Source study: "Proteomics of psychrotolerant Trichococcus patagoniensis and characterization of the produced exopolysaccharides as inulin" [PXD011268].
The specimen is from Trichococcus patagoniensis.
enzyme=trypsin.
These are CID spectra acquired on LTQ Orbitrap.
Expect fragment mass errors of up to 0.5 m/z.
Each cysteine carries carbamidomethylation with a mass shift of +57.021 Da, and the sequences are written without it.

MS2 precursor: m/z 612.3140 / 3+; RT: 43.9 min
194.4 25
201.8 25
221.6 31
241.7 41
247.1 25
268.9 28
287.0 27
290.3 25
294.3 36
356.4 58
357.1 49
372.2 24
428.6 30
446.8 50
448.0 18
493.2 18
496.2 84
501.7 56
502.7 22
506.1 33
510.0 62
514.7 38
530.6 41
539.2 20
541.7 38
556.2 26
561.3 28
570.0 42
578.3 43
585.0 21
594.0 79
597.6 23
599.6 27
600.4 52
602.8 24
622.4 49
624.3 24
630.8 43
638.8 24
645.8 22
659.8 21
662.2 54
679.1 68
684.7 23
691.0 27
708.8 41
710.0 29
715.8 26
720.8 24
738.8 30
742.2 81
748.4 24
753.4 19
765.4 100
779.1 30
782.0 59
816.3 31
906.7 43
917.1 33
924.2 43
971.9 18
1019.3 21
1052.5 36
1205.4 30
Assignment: GTM[Oxidation]VSNADNLDAIVASLK, probability 0.90
Elemental formula: C76H131N21O29S
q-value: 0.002
What each peak is:
- b13²⁺, 659.8
- y14²⁺, 715.8
- y15²⁺, 765.4
- y8, 816.3
- b10, 1019.3
- b12, 1205.4